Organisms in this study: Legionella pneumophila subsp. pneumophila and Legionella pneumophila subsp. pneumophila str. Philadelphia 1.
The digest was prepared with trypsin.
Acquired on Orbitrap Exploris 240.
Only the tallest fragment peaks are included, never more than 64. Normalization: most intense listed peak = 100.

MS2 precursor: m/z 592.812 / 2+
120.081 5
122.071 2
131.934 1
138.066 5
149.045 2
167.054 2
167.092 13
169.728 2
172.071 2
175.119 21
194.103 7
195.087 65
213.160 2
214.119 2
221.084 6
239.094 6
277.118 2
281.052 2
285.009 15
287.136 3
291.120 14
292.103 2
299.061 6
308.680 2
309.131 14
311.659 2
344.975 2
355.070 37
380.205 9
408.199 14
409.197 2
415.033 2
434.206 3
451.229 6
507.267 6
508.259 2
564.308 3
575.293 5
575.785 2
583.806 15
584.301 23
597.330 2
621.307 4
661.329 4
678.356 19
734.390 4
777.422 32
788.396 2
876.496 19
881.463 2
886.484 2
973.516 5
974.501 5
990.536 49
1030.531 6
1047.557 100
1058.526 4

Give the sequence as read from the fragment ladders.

Precursor m/z 592.812, charge 2+, neutral mass 1183.609 Da.

y fragments, read from the C-terminus, starting with one water and one proton (19.018):
y1 175.119: +156.101 = R
y3 451.229: +276.110 = a mass that would fit E + F
y4 564.308: +113.079 = L/I
y5 678.356: +114.048 = N
y6 777.422: +99.066 = V
y7 876.496: +99.074 = V
y8 990.536: +114.040 = N
y9 1047.557: +57.021 = G
Step from the final y ion to the whole peptide (MH+): 137.06 = H

b series from the N-terminal end, starting value H+ (1.007):
b2 195.087: +194.080 = a mass that would fit G + H
b3 309.131: +114.044 = N
b4 408.199: +99.068 = V
b5 507.267: +99.068 = V
b6 621.307: +114.040 = N
b7 734.390: +113.083 = L/I
b8 881.463: +147.073 = F
MH+ less water exceeds the last b ion by 285.14, corresponding to a mass that would fit E + R, or V + W

Across the two ladders, b 881.463 to the complement of y 175.119: 129.04 = E

The peptide HGNVVNLFER is the match, with a theoretical mass of 1183.610 Da. The steps do not tell L from I, so the letters chosen there are not shown by the ladders.

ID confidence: 99%
Ions assigned: y9 = 1047.557 | b2 = 195.087 | y8 = 990.536 | y6 = 777.422 | precursor-NH3^2 = 584.301 | y1 = 175.119 | y5 = 678.356 | y7 = 876.496 | precursor-H2O^2 = 583.806 | b3 = 309.131 | b3-H2O = 291.120 | b4 = 408.199 | a2 = 167.092 | a4 = 380.205 | b5 = 507.267 | y3 = 451.229 | y9-NH3 = 1030.531 | y8-NH3 = 973.516 | immonium F = 120.081 | b7 = 734.390 | y5-NH3 = 661.329 | b6 = 621.307 | y4 = 564.308 | y2-NH3 = 287.136 | y3-NH3 = 434.206 | internal GN = 172.071 | internal FE = 277.118 | b8 = 881.463 | b3-NH3 = 292.103 | internal NV = 214.119